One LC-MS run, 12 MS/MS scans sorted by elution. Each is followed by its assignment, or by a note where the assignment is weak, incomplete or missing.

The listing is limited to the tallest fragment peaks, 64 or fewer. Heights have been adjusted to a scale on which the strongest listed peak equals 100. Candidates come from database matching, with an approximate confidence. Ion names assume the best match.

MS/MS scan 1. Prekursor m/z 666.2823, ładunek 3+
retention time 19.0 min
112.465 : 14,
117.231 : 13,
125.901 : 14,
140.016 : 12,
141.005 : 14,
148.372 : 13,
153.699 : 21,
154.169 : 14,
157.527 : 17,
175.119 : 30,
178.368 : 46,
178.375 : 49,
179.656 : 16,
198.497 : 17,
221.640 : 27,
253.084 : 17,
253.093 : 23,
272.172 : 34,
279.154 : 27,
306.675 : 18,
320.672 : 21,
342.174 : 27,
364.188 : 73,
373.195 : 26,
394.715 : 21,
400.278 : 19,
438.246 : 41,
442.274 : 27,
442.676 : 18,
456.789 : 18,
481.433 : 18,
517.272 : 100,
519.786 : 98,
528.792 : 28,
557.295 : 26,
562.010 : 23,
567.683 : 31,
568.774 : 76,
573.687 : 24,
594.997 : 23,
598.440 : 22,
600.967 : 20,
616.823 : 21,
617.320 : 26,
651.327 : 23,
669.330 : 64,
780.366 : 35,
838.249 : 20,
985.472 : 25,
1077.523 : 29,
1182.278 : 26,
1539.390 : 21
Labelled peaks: 175.119 (y1 +R) | 517.272 (y5) | 442.274 (b1 +[TMTpro]-H) | 221.640 (b1^2+) | 557.295 (b2 +D) | 279.154 (b2^2+) | 320.672 (b3-H3PO4^2+) | 364.188 (b4-H3PO4^2+)
Best candidate: [TMTpro]-HDT[Phospho]SASTQST[Phospho]PASSR
Chance of being right: 0.30
Next best: [TMTpro]-HDT[Phospho]SASTQS[Phospho]TPASSR (prob. 0.20); [TMTpro]-HDTS[Phospho]ASTQST[Phospho]PASSR (prob. 0.10); [TMTpro]-HDT[Phospho]SAS[Phospho]TQSTPASSR (prob. 0.05); other (prob. 0.35)
Positional isomers that this scan does not fully resolve.
Neutral mass: 1995.825 Da

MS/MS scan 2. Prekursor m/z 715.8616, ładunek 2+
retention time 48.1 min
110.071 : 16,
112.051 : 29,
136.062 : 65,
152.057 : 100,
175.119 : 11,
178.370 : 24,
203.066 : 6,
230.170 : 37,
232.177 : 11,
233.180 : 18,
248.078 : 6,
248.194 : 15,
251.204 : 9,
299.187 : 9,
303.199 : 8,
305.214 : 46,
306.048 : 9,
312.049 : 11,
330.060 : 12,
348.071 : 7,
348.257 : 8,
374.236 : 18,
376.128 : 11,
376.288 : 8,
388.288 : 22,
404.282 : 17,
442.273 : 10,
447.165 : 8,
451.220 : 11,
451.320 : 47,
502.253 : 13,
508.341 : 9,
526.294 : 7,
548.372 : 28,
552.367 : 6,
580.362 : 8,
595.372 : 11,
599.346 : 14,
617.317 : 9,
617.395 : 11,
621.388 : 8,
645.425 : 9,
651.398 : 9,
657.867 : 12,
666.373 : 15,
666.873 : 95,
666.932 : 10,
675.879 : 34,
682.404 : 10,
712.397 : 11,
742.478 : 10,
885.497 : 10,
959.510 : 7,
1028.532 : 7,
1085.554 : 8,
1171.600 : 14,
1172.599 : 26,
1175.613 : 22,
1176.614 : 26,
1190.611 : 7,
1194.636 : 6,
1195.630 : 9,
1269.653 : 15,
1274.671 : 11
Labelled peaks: 451.320 (y1 +K[TMTpro]) | 508.341 (y2 +G) | 595.372 (y3 +S) | 682.404 (y4 +S) | 959.510 (y7 +GGY) | 666.873 (precursor-H3PO4^2+) | 305.214 (tag ion)
Best candidate: [TMTpro]-S[Phospho]GGYSSGK[TMTpro]
Chance of being right: 0.99
Neutral mass: 1429.709 Da

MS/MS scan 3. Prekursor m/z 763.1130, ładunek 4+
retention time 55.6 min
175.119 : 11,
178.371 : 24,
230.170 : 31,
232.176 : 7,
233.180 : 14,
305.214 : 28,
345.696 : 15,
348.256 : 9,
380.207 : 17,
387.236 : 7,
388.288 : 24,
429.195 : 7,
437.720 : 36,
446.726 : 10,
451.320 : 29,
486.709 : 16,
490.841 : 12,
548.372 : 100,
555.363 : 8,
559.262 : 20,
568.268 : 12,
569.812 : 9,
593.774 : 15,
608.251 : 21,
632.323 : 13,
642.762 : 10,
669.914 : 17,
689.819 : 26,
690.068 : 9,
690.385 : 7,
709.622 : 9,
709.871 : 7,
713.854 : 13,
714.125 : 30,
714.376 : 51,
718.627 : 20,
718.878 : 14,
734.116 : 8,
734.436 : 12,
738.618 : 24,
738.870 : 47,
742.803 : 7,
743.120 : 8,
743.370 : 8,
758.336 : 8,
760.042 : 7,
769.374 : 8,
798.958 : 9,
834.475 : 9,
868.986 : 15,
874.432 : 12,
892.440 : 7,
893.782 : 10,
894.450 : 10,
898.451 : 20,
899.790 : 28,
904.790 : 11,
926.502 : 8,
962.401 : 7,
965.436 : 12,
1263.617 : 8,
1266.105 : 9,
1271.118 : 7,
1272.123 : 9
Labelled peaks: 451.320 (y1 +K[TMTpro]) | 548.372 (y2 +P) | 490.841 (y3^2+ +K[TMTpro]) | 555.363 (y4^2+ +E) | 669.914 (y7^2+ +GTA) | 734.436 (y8^2+ +E) | 798.958 (y9^2+ +E) | 834.475 (y10^2+ +A) | 690.385 (b4) | 345.696 (b4^2+) | 429.195 (b5^2+ +S[Phospho]) | 486.709 (b6^2+ +D) | 608.251 (b8^2+ +QD) | 868.986 (y11-H3PO4^2+) | 926.502 (y12-H3PO4^2+) | 380.207 (b5-H3PO4^2+) | 874.432 (b6-H3PO4) | 437.720 (b6-H3PO4^2+) | 559.262 (b8-H3PO4^2+) | 642.762 (b9-H3PO4^2+) | 742.803 (b11-H3PO4^2+) | 738.618 (precursor-H3PO4^4+) | 305.214 (tag ion) | 738.870 (precursor-H3PO4^4+ isotope)
Best candidate: [TMTpro]-GGRDS[Phospho]DQDS[Phospho]AEEGTAEK[TMTpro]PK[TMTpro]
Chance of being right: 0.99
Neutral mass: 3048.423 Da

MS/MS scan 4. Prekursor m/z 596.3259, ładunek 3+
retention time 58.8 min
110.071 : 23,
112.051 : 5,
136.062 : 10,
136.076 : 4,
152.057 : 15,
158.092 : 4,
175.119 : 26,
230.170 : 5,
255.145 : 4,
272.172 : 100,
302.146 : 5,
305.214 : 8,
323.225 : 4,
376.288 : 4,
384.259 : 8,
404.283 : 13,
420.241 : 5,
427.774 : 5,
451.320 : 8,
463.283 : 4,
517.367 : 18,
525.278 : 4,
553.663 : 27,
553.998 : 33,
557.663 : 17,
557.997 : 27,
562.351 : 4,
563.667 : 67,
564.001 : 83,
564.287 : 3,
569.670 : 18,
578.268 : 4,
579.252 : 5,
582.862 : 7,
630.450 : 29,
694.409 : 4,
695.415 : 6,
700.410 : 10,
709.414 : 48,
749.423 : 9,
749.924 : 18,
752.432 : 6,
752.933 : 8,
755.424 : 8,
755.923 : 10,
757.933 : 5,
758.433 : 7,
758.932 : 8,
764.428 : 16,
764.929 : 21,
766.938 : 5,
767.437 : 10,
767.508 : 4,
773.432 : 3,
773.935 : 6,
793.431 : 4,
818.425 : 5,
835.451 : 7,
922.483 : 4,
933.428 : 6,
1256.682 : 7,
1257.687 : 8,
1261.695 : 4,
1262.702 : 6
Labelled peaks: 175.119 (y1 +R) | 272.172 (y2 +P) | 933.428 (y8) | 404.283 (b1 +[TMTpro]-V) | 517.367 (b2 +L) | 630.450 (b3 +L) | 767.508 (b4 +H) | 384.259 (b4^2+) | 427.774 (b5^2+ +S) | 582.862 (b8^2+ +PGR) | 158.092 (y1-NH3) | 255.145 (y2-NH3) | 525.278 (y5-H3PO4) | 835.451 (y8-H3PO4) | 922.483 (y9-H3PO4) | 709.414 (b11-H3PO4^2+) | 376.288 (a1) | 563.667 (precursor-H3PO4^3+) | 110.071 (imm(H)) | 305.214 (tag ion) | 564.001 (precursor-H3PO4^3+ isotope)
Best candidate: [TMTpro]-VLLHSPGRPSS[Phospho]PR
Chance of being right: 0.98
Neutral mass: 1785.956 Da

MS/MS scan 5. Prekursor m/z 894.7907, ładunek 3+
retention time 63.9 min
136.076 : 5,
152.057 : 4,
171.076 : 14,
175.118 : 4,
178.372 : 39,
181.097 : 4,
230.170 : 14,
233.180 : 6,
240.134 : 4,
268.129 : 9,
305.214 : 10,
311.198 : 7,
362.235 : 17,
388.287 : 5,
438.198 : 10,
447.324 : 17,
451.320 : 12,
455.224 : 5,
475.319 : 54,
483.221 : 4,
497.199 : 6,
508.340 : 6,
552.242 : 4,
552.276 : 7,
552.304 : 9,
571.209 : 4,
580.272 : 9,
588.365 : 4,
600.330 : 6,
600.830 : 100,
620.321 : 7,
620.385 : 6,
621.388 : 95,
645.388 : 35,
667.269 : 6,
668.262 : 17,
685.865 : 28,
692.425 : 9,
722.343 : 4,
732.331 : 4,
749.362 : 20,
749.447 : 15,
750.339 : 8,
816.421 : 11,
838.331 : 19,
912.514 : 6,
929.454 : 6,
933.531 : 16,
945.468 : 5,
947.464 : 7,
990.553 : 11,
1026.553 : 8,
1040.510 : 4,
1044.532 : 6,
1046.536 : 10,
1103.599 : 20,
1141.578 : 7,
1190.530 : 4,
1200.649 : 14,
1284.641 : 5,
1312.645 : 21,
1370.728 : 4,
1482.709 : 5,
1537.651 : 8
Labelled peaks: 451.320 (y1 +K[TMTpro]) | 1103.599 (y6) | 552.304 (y6^2+) | 1200.649 (y7 +P) | 600.830 (y7^2+) | 1370.728 (y9 +IG) | 685.865 (y9^2+) | 1312.645 (b9) | 1482.709 (b11 +IG) | 620.321 (y8-H2O^2+) | 1284.641 (a9)
Best candidate: [TMTpro]-M[Oxidation]DSSNLAIC[Carbamidomethyl]IGPNMLT[Phospho]LK[TMTpro]
Chance of being right: 0.60
Next best: other (prob. 0.40)
Neutral mass: 2681.350 Da

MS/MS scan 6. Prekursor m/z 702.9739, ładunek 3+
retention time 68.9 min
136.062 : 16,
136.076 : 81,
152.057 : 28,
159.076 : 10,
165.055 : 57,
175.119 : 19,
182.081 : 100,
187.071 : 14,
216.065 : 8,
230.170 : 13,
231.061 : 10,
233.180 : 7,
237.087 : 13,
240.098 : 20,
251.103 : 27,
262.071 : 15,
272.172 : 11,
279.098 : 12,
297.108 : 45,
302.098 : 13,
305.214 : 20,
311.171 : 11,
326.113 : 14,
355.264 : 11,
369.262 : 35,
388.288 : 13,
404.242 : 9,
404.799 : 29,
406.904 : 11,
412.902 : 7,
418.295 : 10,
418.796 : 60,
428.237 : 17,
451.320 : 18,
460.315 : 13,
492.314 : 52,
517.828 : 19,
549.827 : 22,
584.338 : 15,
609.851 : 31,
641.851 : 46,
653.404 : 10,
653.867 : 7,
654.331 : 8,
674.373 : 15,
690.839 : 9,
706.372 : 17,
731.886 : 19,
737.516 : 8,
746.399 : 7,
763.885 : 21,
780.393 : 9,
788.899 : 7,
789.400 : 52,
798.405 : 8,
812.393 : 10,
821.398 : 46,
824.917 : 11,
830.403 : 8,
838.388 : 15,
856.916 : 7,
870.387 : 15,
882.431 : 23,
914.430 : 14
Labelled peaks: 182.081 (y1 +Y) | 297.108 (y2 +D) | 737.516 (b1 +[TMTpro]-K[TMTpro]) | 369.262 (b1^2+) | 418.796 (b2^2+ +V) | 492.314 (b3^2+ +M[Oxidation]) | 549.827 (b4^2+ +D) | 690.839 (b6^2+ +S[Phospho]D) | 870.387 (b9^2+ +EDD) | 279.098 (y2-H2O) | 584.338 (b5-H3PO4^2+) | 641.851 (b6-H3PO4^2+) | 706.372 (b7-H3PO4^2+) | 763.885 (b8-H3PO4^2+) | 821.398 (b9-H3PO4^2+) | 856.916 (b10-H3PO4^2+) | 914.430 (b11-H3PO4^2+) | 159.076 (internal DA-CO) | 187.071 (internal DA) | 231.061 (internal DD) | 302.098 (internal DDA) | 136.076 (imm(Y)) | 305.214 (tag ion)
Best candidate: [TMTpro]-K[TMTpro]VM[Oxidation]DS[Phospho]DEDDADY
Chance of being right: 0.99
Neutral mass: 2105.900 Da

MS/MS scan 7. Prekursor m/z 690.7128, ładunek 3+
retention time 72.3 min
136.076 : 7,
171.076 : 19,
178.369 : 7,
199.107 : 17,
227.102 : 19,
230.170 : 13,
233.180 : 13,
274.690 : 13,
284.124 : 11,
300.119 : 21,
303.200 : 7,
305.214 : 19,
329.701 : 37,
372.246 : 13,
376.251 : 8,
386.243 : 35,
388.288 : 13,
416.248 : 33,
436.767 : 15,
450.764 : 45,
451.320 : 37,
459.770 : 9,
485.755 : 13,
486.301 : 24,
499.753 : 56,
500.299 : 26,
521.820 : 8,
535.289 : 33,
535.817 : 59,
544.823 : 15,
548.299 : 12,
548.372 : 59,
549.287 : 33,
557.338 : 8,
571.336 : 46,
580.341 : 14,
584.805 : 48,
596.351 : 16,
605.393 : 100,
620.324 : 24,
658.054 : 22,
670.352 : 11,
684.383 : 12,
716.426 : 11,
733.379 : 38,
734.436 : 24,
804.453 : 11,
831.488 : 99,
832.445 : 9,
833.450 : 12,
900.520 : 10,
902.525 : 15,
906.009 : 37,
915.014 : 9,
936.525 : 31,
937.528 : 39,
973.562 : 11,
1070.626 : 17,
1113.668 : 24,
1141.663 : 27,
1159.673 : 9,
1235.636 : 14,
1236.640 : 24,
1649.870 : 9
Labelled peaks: 451.320 (y1 +K[TMTpro]) | 548.372 (y2 +P) | 274.690 (y2^2+) | 605.393 (y3 +G) | 303.200 (y3^2+) | 734.436 (y4 +E) | 831.488 (y5 +P) | 416.248 (y5^2+) | 902.525 (y6 +A) | 973.562 (y7 +A) | 499.753 (b5^2+) | 549.287 (b6^2+ +V) | 584.805 (b7^2+ +A) | 620.324 (b8^2+ +A) | 716.426 (y4-H2O) | 329.701 (b3-H3PO4^2+) | 386.243 (b4-H3PO4^2+) | 900.520 (b5-H3PO4) | 450.764 (b5-H3PO4^2+) | 500.299 (b6-H3PO4^2+) | 1070.626 (b7-H3PO4) | 535.817 (b7-H3PO4^2+) | 1141.663 (b8-H3PO4) | 571.336 (b8-H3PO4^2+) | 684.383 (b10-H3PO4^2+) | 658.054 (precursor-H3PO4^3+) | 199.107 (internal PE-CO) | 227.102 (internal PE) | 284.124 (internal PEG) | 305.214 (tag ion)
Best candidate: [TMTpro]-RQS[Phospho]LEVAAPEGPK[TMTpro]
Chance of being right: 0.99
Neutral mass: 2069.117 Da

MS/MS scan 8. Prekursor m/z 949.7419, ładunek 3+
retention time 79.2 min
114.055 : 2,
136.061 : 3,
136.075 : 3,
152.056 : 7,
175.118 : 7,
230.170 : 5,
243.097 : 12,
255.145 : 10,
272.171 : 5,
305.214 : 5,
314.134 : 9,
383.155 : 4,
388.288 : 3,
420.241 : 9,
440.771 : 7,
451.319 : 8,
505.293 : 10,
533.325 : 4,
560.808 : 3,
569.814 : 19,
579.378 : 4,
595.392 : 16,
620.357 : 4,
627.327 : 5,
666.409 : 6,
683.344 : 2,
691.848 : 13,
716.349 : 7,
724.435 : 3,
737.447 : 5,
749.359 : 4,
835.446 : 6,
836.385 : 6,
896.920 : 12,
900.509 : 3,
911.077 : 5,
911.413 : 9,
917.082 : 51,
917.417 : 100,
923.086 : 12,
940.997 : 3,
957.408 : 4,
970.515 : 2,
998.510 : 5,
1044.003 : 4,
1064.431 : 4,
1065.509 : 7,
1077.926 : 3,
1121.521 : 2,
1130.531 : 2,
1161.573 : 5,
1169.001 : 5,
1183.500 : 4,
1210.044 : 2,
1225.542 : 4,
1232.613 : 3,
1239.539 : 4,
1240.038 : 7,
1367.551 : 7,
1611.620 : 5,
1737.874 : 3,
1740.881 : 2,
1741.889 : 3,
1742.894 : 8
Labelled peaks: 175.118 (y1 +R) | 272.171 (y2 +P) | 595.392 (y5 +PLL) | 724.435 (y6 +E) | 440.771 (y7^2+ +R) | 505.293 (y8^2+ +E) | 569.814 (y9^2+ +E) | 627.327 (y10^2+ +D) | 691.848 (y11^2+ +E) | 749.359 (y12^2+ +D) | 114.055 (b1 +[Acetyl]-A) | 243.097 (b2 +E) | 314.134 (b3 +A) | 957.408 (b8) | 255.145 (y2-NH3) | 560.808 (y9-H2O^2+) | 896.920 (y15-H3PO4^2+) | 1367.551 (b12-H3PO4) | 1611.620 (b14-H3PO4) | 1077.926 (b18-H3PO4^2+) | 1239.539 (b21-H3PO4^2+) | 917.082 (precursor-H3PO4^3+) | 917.417 (precursor-H3PO4^3+ isotope) | 1240.038 (b21-H3PO4^2+ isotope)
Best candidate: [Acetyl]-AEAC[Carbamidomethyl]EPTRPS[Phospho]EDEDEEREPLLPR
Chance of being right: 0.99
Neutral mass: 2846.204 Da

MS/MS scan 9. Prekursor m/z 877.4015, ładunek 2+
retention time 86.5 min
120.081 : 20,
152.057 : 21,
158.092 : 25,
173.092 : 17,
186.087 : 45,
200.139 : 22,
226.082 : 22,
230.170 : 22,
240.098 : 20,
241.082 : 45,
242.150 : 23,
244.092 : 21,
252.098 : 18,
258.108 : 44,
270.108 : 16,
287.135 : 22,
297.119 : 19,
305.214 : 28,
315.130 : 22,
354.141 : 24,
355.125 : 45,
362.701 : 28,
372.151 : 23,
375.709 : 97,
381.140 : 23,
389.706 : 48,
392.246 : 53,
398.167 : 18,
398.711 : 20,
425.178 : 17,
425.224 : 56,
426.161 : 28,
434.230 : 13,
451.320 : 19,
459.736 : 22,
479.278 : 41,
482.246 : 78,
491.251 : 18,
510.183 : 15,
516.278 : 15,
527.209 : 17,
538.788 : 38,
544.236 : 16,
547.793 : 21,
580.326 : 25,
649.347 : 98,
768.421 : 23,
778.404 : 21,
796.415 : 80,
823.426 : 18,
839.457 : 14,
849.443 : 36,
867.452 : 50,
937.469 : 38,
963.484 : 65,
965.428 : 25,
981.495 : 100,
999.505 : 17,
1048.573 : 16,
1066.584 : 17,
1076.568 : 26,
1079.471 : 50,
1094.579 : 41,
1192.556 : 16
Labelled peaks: 392.246 (b1 +[TMTpro]-S) | 479.278 (b2 +S) | 580.326 (b3 +T) | 965.428 (b6 +S[Phospho]FA) | 1079.471 (b7 +N) | 1192.556 (b8 +I) | 173.092 (y2-H2O) | 287.135 (y3-H2O) | 544.236 (y5-H2O) | 649.347 (b4-H3PO4) | 796.415 (b5-H3PO4) | 867.452 (b6-H3PO4) | 981.495 (b7-H3PO4) | 1094.579 (b8-H3PO4) | 297.119 (internal ENA-H2O) | 315.130 (internal ENA) | 354.141 (internal QEN-H2O) | 372.151 (internal QEN) | 120.081 (imm(F)) | 305.214 (tag ion)
Best candidate: [TMTpro]-SSTS[Phospho]FANIQENAT
Chance of being right: 0.98
Neutral mass: 1752.788 Da

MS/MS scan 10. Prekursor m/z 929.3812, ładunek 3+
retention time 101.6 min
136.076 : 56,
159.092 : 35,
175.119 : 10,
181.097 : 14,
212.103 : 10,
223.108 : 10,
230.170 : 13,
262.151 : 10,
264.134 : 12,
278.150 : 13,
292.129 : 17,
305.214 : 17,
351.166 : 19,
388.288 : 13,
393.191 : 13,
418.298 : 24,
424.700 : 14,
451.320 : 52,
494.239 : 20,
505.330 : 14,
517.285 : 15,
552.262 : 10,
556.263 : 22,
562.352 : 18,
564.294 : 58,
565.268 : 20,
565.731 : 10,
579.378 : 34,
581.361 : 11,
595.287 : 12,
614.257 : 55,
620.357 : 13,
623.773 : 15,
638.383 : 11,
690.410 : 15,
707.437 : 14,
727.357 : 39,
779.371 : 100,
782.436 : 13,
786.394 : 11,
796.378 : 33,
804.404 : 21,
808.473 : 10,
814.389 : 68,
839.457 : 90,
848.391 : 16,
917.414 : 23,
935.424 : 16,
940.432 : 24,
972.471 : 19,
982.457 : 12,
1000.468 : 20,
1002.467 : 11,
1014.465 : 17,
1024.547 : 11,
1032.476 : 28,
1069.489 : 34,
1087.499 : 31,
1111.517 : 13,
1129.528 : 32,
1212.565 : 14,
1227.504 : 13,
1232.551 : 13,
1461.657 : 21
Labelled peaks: 175.119 (y1 +R) | 262.151 (y2 +S) | 393.191 (y3 +M) | 494.239 (y4 +T) | 595.287 (y5 +T) | 779.371 (y7 +PS) | 565.731 (y10^2+ +PSS[Phospho]) | 1227.504 (y11 +P) | 614.257 (y11^2+) | 564.294 (b3 +[TMTpro]-GSD) | 727.357 (b4 +Y) | 814.389 (b5 +S) | 1000.468 (b6 +W) | 1087.499 (b7 +S) | 848.391 (y8-H3PO4) | 424.700 (y8-H3PO4^2+) | 935.424 (y9-H3PO4) | 1032.476 (y10-H3PO4) | 1129.528 (y11-H3PO4) | 565.268 (y11-H3PO4^2+) | 796.378 (b5-H2O) | 982.457 (b6-H2O) | 1069.489 (b7-H2O) | 1232.551 (b8-H2O) | 1461.657 (b10-H3PO4) | 786.394 (a5) | 972.471 (a6) | 264.134 (internal YQ-CO) | 292.129 (internal YQ) | 136.076 (imm(Y)) | 159.092 (imm(W)) | 305.214 (tag ion)
Best candidate: [TMTpro]-GSDYSWSYQT[Phospho]PPSS[Phospho]PSTTMSR
Chance of being right: 0.85
Next best: [TMTpro]-GSDYSWS[Phospho]YQTPPSS[Phospho]PSTTMSR (prob. 0.10)
Positional isomers that this scan does not fully resolve.
Neutral mass: 2785.122 Da

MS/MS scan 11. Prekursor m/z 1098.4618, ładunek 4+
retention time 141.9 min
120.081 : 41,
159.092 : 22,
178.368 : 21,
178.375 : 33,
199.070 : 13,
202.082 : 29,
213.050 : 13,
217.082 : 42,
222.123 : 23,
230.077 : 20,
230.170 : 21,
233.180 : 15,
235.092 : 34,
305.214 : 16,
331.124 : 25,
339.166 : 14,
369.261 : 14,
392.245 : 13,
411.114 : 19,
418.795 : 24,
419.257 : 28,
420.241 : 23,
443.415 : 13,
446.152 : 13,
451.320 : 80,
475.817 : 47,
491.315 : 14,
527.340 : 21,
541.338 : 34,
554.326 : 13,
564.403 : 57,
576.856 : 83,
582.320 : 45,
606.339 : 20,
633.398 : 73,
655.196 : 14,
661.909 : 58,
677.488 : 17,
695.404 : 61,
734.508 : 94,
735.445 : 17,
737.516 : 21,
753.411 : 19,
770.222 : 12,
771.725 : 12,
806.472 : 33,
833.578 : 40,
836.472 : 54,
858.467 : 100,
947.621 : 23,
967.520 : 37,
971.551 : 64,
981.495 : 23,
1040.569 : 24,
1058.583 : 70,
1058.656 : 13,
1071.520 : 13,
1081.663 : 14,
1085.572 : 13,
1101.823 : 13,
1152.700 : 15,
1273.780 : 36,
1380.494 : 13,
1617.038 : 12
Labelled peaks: 737.516 (b1 +[TMTpro]-K[TMTpro]) | 369.261 (b1^2+) | 418.795 (b2^2+ +V) | 475.817 (b3^2+ +N) | 1081.663 (b4 +M) | 541.338 (b4^2+) | 1152.700 (b5 +A) | 576.856 (b5^2+) | 633.398 (b6^2+ +L) | 661.909 (b7^2+ +G) | 735.445 (b8^2+ +F) | 836.472 (b10^2+ +SD) | 967.520 (b12^2+ +FD) | 217.082 (y2-H3PO4) | 331.124 (y3-H3PO4) | 446.152 (y4-H3PO4) | 120.081 (imm(F)) | 305.214 (tag ion)
Best candidate: [TMTpro]-K[TMTpro]VNMALGFSDFDLSEGDDDDHDGDDAENDVDNS[Phospho]E
Chance of being right: 0.70
Next best: [TMTpro]-K[TMTpro]VNMALGFSDFDLS[Phospho]EGDDDDHDGDDAENDVDNSE (prob. 0.15)
Positional isomers that this scan does not fully resolve.
Neutral mass: 4389.818 Da

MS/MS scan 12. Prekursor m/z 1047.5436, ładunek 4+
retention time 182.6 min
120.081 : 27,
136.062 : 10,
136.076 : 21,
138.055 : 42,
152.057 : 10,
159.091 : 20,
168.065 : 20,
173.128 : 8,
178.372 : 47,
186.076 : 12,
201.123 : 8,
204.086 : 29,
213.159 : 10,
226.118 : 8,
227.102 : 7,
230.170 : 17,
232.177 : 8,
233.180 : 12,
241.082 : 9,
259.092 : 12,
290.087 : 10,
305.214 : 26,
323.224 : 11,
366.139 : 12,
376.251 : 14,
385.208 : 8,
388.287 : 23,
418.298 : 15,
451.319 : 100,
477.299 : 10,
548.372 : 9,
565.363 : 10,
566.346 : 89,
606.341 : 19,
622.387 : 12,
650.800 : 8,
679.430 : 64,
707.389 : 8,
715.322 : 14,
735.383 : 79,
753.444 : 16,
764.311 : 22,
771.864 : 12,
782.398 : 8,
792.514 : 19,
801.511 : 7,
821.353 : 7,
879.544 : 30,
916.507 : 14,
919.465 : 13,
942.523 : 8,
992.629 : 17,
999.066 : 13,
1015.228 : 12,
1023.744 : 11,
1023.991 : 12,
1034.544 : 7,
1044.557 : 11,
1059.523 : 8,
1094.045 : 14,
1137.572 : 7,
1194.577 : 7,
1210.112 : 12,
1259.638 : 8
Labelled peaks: 451.319 (y1 +K[TMTpro]) | 566.346 (y2 +D) | 679.430 (y3 +L) | 792.514 (y4 +L) | 879.544 (y5 +S) | 992.629 (y6 +L) | 376.251 (b1 +[TMTpro]-A) | 477.299 (b2 +T) | 606.341 (b3 +E) | 735.383 (b4 +E) | 919.465 (b6 +PS) | 1059.523 (b8-H3PO4) | 1194.577 (b17-H3PO4^2+) | 707.389 (a4) | 173.128 (internal LS-CO) | 201.123 (internal LS) | 213.159 (internal VL) | 227.102 (internal EP) | 241.082 (internal EE-H2O) | 259.092 (internal EE) | 305.214 (tag ion)
Best candidate: [TMTpro]-ATEEPSGT[Phospho]GS[Phospho]DELIK[TMTpro]SDQVNGVLVLSLLDK[TMTpro]
Chance of being right: 0.60
Next best: [TMTpro]-ATEEPS[Phospho]GTGS[Phospho]DELIK[TMTpro]SDQVNGVLVLSLLDK[TMTpro] (prob. 0.10); [TMTpro]-ATEEPSGTGS[Phospho]DELIK[TMTpro]S[Phospho]DQVNGVLVLSLLDK[TMTpro] (prob. 0.10); [TMTpro]-ATEEPSGT[Phospho]GSDELIK[TMTpro]S[Phospho]DQVNGVLVLSLLDK[TMTpro] (prob. 0.05)
Positional isomers that this scan does not fully resolve.
Neutral mass: 4186.145 Da

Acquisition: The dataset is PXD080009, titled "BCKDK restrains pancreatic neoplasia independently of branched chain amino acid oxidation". The sample was taken from Mus musculus. Mouse pancreas tissue from a KRAS G12D PanIN model was analysed to study the role of BCKDK and BCKDH complex loss in pancreatic neoplasia. Phosphopeptides were enriched and quantified with TMT 16-plex labelling. Experimental condition: material: pancreas tissue; extract: phosphopeptide enrichment (Fe-NTA). Proteolysis was carried out with trypsin. Fragmentation by HCD; spectra measured on Orbitrap Fusion Lumos.